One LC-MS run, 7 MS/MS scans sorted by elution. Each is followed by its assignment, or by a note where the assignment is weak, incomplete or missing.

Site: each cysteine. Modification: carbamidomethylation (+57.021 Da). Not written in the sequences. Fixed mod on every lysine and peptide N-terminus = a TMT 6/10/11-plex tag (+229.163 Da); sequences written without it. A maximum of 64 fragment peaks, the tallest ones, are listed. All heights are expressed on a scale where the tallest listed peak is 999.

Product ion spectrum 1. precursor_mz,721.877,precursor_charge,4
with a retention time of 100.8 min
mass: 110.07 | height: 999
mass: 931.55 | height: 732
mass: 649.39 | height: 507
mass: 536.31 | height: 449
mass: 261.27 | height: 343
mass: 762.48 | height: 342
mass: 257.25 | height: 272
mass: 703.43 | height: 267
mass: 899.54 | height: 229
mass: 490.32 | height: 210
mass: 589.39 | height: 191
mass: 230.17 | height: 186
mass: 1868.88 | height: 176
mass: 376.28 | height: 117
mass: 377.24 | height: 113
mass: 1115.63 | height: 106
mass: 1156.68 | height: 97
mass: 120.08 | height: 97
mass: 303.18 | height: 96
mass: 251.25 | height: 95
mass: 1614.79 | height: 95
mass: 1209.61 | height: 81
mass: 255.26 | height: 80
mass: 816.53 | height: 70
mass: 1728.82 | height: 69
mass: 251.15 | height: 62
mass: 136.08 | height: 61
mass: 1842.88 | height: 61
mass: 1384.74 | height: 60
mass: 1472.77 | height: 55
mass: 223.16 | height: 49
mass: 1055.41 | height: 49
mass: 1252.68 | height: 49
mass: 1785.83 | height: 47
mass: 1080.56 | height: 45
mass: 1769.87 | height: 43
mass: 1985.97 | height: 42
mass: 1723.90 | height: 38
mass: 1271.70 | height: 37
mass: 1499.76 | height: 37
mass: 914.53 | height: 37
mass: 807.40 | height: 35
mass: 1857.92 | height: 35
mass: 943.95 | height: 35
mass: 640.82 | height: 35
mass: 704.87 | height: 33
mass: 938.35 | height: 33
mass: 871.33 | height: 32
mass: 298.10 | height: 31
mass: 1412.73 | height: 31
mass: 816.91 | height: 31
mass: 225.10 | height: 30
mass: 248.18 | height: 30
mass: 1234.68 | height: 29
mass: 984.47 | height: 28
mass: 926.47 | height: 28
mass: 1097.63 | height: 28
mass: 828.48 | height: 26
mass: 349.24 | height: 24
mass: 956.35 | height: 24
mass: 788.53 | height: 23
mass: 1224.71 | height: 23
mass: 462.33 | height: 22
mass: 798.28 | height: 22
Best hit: FLVNLDPSHCSNN(deam)GTVHLICK [very strong, 98%]
Elemental formula: C120[13C]8H204N32[15N]2O37S2
Share of listed intensity explained: 76%
Assigned peaks:
- 110.07: imm. H
- 120.08: imm. F
- 223.16: int. HL-CO
- 225.10: int. SH
- 230.17: whole tag
- 251.15: int. HL
- 298.10: int. HC
- 349.24: a1+
- 376.28: y1+
- 377.24: b1+
- 462.33: a2+
- 490.32: b2+
- 536.31: y2+
- 589.39: b3+
- 649.39: y3+
- 703.43: b4+
- 762.48: y4+
- 807.40: b12++
- 816.91: y12++
- 899.54: y5+
- 914.53: b6-NH3+
- 931.55: b6+
- 943.95: b15++
- 984.47: b16-H2O++
- 1097.63: b8-H2O+
- 1115.63: b8+
- 1156.68: y8+
- 1234.68: b9-H2O+
- 1271.70: y9+
- 1412.73: b10+
- 1472.77: y11+
- 1499.76: b11+
- 1614.79: y12-H2O+
- 1728.82: b13+
- 1769.87: y13+
- 1868.88: b15-H2O+
- 1985.97: b16+

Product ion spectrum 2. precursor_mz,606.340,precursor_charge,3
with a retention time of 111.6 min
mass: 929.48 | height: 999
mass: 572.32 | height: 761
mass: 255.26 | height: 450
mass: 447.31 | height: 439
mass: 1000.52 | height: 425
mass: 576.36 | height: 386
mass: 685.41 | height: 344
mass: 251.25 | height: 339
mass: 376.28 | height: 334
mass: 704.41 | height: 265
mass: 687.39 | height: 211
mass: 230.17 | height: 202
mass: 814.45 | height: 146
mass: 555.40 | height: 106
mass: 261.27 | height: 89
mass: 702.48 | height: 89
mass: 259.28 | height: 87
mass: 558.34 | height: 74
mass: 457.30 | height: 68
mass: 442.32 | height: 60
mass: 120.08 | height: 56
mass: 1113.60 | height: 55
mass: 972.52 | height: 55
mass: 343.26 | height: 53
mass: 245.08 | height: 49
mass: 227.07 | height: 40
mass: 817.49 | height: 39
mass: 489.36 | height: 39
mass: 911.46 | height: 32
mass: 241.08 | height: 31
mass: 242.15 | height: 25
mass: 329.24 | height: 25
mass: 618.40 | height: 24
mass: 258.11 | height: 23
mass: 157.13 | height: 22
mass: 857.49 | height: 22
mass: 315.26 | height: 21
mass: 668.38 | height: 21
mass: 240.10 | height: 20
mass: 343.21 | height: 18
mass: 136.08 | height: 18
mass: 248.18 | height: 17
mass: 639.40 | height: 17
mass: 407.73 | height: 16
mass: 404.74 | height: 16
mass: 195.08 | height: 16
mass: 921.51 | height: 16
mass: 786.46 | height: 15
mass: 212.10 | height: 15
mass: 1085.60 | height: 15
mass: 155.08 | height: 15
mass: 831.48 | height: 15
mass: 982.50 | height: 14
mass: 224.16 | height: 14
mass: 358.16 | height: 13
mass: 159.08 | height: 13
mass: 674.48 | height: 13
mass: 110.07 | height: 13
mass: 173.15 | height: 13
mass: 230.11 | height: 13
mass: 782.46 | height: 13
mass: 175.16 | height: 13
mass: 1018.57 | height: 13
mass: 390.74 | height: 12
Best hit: LNDLEDALQQ(deam)AK [very strong, 99%]
Elemental formula: C73[13C]8H135N17[15N]2O27
Share of listed intensity explained: 75%
Assigned peaks:
- 224.16: y2++
- 227.07: int. ED-H2O
- 230.11: int. QQ(deam)-CO
- 230.17: whole tag
- 242.15: int. LQ
- 245.08: int. ED
- 258.11: int. QQ(deam)
- 315.26: a1+
- 343.26: b1+
- 358.16: int. DLE
- 376.28: y1+
- 447.31: y2+
- 457.30: b2+
- 558.34: y3-H2O+
- 572.32: b3+
- 576.36: y3+
- 668.38: b4-NH3+
- 685.41: b4+
- 687.39: y4-NH3+
- 704.41: y4+
- 814.45: b5+
- 817.49: y5+
- 911.46: b6-H2O+
- 929.48: b6+
- 972.52: a7+
- 982.50: b7-H2O+
- 1000.52: b7+
- 1085.60: a8+
- 1113.60: b8+

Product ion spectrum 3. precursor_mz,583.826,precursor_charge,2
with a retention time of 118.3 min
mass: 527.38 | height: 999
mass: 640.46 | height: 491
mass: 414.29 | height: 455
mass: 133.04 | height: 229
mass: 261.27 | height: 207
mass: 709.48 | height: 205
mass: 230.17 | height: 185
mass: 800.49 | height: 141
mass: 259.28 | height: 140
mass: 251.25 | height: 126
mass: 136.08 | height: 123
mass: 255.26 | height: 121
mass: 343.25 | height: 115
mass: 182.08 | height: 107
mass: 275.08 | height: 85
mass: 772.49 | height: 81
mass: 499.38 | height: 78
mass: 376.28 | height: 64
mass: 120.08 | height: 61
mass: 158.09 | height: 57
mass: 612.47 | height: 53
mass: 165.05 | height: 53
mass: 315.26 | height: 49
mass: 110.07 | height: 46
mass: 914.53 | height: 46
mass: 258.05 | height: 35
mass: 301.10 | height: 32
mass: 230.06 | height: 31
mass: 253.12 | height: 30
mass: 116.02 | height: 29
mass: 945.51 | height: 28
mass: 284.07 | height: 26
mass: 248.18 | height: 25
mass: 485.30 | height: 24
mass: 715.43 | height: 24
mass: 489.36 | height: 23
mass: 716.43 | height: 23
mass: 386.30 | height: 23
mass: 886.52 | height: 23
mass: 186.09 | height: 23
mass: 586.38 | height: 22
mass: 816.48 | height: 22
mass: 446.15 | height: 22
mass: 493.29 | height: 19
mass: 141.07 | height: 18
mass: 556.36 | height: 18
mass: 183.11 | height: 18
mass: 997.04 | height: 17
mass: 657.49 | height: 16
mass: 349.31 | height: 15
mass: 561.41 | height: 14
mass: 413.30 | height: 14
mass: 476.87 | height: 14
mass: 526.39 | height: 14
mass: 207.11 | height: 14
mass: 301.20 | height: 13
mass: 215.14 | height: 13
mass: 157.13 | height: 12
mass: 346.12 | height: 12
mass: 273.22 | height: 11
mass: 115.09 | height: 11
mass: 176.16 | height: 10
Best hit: IALLCNAY [very strong, 99%]
Elemental formula: C50[13C]4H88N11[15N]O14S
Share of listed intensity explained: 67%
Assigned peaks:
- 133.04: imm. C(cam)
- 136.08: imm. Y
- 158.09: int. NA-CO
- 182.08: y1+
- 186.09: int. NA
- 230.17: whole tag
- 253.12: y2+
- 275.08: int. CN
- 315.26: a1+
- 343.25: b1+
- 346.12: int. CNA
- 386.30: a2+
- 414.29: b2+
- 499.38: a3+
- 527.38: b3+
- 612.47: a4+
- 640.46: b4+
- 772.49: a5+
- 800.49: b5+
- 914.53: b6+

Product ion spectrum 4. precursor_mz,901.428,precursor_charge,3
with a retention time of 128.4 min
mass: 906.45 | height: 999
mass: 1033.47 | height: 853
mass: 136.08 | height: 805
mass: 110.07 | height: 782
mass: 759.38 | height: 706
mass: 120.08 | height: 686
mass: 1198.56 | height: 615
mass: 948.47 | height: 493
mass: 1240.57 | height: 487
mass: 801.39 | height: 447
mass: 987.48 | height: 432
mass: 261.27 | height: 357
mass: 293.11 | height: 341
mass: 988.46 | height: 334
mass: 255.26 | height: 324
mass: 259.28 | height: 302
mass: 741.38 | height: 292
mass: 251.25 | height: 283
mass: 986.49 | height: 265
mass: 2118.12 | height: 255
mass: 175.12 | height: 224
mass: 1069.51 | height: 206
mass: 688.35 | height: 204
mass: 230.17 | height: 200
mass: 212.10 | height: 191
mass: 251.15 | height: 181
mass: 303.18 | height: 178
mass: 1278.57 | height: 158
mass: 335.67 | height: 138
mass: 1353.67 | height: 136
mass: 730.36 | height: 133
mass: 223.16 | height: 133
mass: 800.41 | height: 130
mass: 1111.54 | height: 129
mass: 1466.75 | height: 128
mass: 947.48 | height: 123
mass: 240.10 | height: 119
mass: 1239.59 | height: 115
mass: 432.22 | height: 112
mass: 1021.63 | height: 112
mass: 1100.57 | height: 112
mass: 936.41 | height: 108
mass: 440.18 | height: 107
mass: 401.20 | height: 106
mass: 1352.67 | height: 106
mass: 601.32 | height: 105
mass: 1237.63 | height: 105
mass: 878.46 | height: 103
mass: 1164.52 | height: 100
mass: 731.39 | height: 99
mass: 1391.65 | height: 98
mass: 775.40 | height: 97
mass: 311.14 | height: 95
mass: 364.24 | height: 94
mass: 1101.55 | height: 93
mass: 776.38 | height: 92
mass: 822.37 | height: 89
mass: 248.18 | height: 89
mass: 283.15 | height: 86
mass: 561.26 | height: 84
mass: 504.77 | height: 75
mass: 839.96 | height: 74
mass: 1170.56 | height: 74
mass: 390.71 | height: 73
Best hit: DQQSAFYEILNMPNFNEEQR [moderate, 75%]; alternatively other [very weak, 25%]
Assigned peaks:
- 120.08: imm. F
- 136.08: imm. Y
- 175.12: y1+
- 212.10: int. PN
- 230.17: whole tag
- 283.15: int. FY-CO
- 293.11: int. YE
- 303.18: y2+
- 311.14: int. FY
- 432.22: y3+
- 440.18: int. FYE
- 561.26: y4+
- 601.32: b3+
- 688.35: b4+
- 731.39: a5+
- 741.38: b5-H2O+
- 759.38: b5+
- 822.37: y6+
- 878.46: a6+
- 906.45: b6+
- 936.41: y7+
- 1033.47: y8+
- 1069.51: b7+
- 1164.52: y9+
- 1170.56: a8+
- 1198.56: b8+
- 1278.57: y10+
- 1391.65: y11+

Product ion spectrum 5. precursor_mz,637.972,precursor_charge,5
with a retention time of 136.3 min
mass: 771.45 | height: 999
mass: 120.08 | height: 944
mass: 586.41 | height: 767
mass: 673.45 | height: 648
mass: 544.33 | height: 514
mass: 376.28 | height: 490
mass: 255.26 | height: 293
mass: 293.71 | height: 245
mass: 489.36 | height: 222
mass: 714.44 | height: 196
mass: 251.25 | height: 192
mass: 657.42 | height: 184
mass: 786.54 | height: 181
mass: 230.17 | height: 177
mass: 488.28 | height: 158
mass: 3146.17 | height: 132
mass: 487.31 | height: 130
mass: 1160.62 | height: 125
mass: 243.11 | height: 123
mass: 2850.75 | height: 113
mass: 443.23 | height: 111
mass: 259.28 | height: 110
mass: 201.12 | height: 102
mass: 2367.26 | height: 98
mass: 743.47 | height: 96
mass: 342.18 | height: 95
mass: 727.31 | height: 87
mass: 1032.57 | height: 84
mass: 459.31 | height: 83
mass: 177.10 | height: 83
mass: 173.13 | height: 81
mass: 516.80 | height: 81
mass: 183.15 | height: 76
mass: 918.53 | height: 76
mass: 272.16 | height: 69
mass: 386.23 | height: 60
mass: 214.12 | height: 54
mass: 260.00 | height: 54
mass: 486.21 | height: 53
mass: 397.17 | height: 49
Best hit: TGVGLGGFGGAGVGGITAVTVNQSLLSPLK [strong, 90%]
Elemental formula: C137[13C]8H243N35[15N]2O42
Share of listed intensity explained: 78%
Assigned peaks:
- 120.08: imm. F
- 173.13: int. VT-CO
- 201.12: int. VT
- 214.12: int. VN
- 230.17: whole tag
- 243.11: int. NQ
- 272.16: int. GIT
- 293.71: y3++
- 342.18: int. VNQ
- 376.28: y1+
- 459.31: a3+
- 487.31: b3+
- 489.36: y2+
- 544.33: b4+
- 586.41: y3+
- 657.42: b5+
- 673.45: y4+
- 714.44: b6+
- 771.45: b7+
- 786.54: y5+
- 918.53: b8+
- 1032.57: b10+
- 1160.62: b12+

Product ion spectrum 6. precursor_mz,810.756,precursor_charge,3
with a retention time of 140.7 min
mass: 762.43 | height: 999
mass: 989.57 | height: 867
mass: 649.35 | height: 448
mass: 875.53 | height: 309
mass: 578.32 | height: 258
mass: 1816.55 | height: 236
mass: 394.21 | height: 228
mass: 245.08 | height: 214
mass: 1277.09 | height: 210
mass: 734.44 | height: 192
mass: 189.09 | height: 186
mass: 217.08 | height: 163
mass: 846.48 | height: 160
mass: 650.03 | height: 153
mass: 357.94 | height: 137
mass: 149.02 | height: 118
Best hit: NFSAIINPPQACILAIGASED [strong, 90%]
Elemental formula: C104[13C]4H173N26[15N]O34S
Share of listed intensity explained: 75%
Assigned peaks:
- 189.09: int. SE-CO
- 217.08: int. SE
- 245.08: y2-H2O+
- 394.21: int. PPQA
- 578.32: b3+
- 649.35: b4+
- 762.43: b5+
- 875.53: b6+
- 989.57: b7+

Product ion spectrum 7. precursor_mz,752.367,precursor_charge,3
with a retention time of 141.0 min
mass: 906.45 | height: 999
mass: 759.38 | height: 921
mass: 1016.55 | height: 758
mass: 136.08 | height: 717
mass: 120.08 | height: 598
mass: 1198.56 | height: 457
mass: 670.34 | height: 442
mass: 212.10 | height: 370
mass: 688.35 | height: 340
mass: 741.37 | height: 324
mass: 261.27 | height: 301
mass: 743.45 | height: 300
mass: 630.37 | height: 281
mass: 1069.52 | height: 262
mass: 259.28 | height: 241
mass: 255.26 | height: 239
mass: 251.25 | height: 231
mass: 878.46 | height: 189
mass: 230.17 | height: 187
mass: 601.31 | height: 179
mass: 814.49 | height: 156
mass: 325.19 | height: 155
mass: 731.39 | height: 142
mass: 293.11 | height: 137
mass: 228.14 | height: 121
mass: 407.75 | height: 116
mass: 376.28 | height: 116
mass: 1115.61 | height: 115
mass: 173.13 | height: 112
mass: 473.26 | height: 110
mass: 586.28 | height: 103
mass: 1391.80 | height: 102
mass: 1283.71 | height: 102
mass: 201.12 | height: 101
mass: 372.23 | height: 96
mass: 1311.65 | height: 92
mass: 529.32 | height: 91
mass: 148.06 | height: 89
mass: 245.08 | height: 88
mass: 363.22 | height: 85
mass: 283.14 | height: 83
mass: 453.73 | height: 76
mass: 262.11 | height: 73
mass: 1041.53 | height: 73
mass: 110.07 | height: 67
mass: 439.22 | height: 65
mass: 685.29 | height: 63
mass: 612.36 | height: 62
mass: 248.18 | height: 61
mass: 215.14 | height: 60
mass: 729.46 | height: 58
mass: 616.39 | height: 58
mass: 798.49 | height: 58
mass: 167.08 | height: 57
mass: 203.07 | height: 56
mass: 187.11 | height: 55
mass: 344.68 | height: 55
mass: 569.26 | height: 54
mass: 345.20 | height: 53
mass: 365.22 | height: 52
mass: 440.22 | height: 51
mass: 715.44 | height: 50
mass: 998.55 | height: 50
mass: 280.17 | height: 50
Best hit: DQQSAFYEILNMPNLNE [very strong, 99%]
Elemental formula: C96[13C]4H152N23[15N]O33S
Share of listed intensity explained: 61%
Assigned peaks:
- 120.08: imm. F
- 136.08: imm. Y
- 148.06: y1+
- 212.10: int. PN
- 228.14: int. LN
- 230.17: whole tag
- 245.08: y2-NH3+
- 262.11: y2+
- 293.11: int. YE
- 325.19: int. PNL
- 345.20: b1+
- 473.26: b2+
- 569.26: y5-NH3+
- 586.28: y5+
- 601.31: b3+
- 670.34: b4-H2O+
- 688.35: b4+
- 731.39: a5+
- 741.37: b5-H2O+
- 759.38: b5+
- 878.46: a6+
- 906.45: b6+
- 1041.53: a7+
- 1069.52: b7+
- 1198.56: b8+
- 1311.65: b9+

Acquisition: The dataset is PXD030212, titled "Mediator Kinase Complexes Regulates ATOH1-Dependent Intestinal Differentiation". Biological source: Mus musculus. Recorded for this sample: material: small intestinal organoids. The protein sample was treated with trypsin for digestion. The mass spectrometer used for acquisition was Orbitrap Exploris 480.